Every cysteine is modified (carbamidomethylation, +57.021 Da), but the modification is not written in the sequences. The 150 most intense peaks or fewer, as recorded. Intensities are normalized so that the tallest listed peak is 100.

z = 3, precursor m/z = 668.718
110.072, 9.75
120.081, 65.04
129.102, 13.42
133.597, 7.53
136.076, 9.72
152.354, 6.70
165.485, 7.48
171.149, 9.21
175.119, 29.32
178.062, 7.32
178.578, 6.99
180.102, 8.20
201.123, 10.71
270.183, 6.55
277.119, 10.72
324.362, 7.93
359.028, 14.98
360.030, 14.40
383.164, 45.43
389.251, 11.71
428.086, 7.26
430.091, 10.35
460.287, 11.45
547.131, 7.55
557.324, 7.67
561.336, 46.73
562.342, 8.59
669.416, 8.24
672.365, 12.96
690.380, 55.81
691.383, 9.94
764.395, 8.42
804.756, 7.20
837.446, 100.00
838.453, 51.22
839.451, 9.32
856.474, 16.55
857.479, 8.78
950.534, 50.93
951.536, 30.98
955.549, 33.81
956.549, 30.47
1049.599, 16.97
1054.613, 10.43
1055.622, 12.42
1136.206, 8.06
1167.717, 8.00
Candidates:
  DKTVLDLAVVLFETATLR | confident, 99%
Monoisotopic mass: 2003.1303 Da; Explained intensity: 74%; Cleavages seen: 11 of 17; From protein: Endoplasmin (HSP90B1, P14625); Organism: Homo sapiens; Precursor neutral mass: 2003.132 Da; Order taken from the database: D1-L5, L7-A8, T16-L17
Annotation: 120.081 -> imm F, 175.119 -> y1, 201.123 -> int. TV, 270.183 -> int. AVV, 277.119 -> int. FE, 389.251 -> y3, 460.287 -> y4, 557.324 -> b5, 561.336 -> y5, 562.342 -> y5 isotope, 672.365 -> b6, 690.380 -> y6, 691.383 -> y6 isotope, 837.446 -> y7, 838.453 -> y7 isotope, 839.451 -> y7 2nd isotope, 856.474 -> b8, 857.479 -> b8 isotope, 950.534 -> y8, 951.536 -> y8 isotope, 955.549 -> b9, 956.549 -> b9 isotope, 1049.599 -> y9, 1054.613 -> b10, 1055.622 -> b10 isotope

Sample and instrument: The analysed material came from Homo sapiens. The sample: material: kidney tissue; method: LC-MS/MS, Q Exactive HF. Fragmentation was done with HCD.